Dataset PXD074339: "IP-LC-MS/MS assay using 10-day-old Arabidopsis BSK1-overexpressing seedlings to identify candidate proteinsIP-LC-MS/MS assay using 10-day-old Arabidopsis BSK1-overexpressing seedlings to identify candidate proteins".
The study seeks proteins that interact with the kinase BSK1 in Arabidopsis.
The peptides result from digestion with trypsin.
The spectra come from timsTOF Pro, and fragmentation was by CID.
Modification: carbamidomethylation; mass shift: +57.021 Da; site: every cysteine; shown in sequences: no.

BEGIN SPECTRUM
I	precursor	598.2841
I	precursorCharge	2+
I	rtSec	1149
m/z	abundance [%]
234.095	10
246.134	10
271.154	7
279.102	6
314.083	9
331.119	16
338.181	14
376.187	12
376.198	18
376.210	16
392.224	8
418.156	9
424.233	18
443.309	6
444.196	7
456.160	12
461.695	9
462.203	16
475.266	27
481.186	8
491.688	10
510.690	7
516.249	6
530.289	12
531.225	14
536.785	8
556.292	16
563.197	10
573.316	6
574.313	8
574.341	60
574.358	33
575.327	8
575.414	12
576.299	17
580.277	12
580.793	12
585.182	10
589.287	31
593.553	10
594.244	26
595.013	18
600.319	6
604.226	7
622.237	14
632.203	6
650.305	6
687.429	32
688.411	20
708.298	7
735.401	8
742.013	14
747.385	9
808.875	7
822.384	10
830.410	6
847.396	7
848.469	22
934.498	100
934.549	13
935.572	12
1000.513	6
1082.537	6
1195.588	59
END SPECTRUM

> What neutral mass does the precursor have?
A neutral mass of 1194.554 Da follows from (m/z − 1.00728) × 2.

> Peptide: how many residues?
The peptide has 11 residues.

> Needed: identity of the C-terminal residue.
The residue is arginine (R).

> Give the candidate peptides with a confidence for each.
CTSCIVVGGSR
Probability correct: 99%

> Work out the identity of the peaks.
376.198 y4; 475.266 y5; 574.341 y6; 687.429 y7; 424.233 y8++; 934.498 y9; 622.237 b5; 830.410 y8-NH3; 604.226 b5-H2O; 234.095 a2; 594.244 a5; 589.287 precursor-H2O++

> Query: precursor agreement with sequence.
The calculated value is m/z 598.2815, and the resulting error is +4.3 ppm.

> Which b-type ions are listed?
b5.